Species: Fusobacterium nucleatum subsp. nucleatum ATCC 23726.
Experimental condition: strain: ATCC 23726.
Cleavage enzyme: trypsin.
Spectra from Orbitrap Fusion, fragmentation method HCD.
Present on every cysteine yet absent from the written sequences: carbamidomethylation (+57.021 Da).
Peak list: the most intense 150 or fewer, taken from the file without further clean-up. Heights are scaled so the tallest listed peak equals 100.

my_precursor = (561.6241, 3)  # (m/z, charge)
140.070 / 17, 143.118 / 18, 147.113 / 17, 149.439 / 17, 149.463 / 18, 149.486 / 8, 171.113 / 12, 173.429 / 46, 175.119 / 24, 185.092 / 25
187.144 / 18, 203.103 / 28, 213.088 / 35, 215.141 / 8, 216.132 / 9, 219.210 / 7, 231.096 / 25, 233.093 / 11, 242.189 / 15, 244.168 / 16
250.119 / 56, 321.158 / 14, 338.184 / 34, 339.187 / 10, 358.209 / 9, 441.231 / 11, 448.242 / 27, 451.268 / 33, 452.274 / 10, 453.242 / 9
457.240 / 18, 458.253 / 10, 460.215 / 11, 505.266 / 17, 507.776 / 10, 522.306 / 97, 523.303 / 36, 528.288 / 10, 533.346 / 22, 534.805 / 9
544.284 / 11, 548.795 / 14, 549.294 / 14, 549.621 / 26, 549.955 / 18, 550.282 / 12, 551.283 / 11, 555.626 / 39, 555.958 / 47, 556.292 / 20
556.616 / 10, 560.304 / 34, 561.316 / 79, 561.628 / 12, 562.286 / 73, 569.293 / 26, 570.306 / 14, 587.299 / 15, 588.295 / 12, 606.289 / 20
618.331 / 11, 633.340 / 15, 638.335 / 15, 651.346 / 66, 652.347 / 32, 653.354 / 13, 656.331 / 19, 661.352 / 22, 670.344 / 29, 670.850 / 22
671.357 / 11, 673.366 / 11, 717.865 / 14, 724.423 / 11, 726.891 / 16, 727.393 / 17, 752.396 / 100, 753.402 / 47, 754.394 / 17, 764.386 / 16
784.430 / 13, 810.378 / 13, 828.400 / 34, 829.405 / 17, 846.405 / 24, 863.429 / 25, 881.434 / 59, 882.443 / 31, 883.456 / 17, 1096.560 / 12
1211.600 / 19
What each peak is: 175.119 is y1, 187.144 is int(TL-CO), 203.103 is a2, 213.088 is b2-H2O, 215.141 is int(TL), 216.132 is int(SK), 231.096 is b2, 321.158 is y2-NH3, 338.184 is y2, 339.187 is y2+i, 451.268 is y3, 452.274 is y3+i, 457.240 is b8-H2O^2, 505.266 is y8^2, 522.306 is y4, 548.795 is y9^2, 549.294 is y9^2+i, 555.626 is precursor-H2O^3, 555.958 is precursor-NH3^3, 556.292 is precursor-NH3^3+i, 561.628 is precursor^3, 569.293 is b5-H2O, 587.299 is b5, 606.289 is y10^2, 633.340 is y5-H2O, 651.346 is y5, 652.347 is y5+i, 653.354 is y5+2i, 656.331 is b6-H2O, 661.352 is y11-H2O^2, 670.344 is y11^2, 670.850 is y11^2+i, 671.357 is y11^2+2i, 726.891 is y12^2, 727.393 is y12^2+i, 752.396 is y6, 753.402 is y6+i, 784.430 is b7-H2O, 863.429 is y7-H2O, 881.434 is y7, 882.443 is y7+i, 1096.560 is y9, 1211.600 is y10
Best match: ETLKDSKETEAIYR (prob. 99%)
PTMs: none
Backbone bonds with an ion: 12 of 13
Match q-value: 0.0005
Protein's organism: Fusobacterium nucleatum
Order not fixed by the main ion series: E1-T2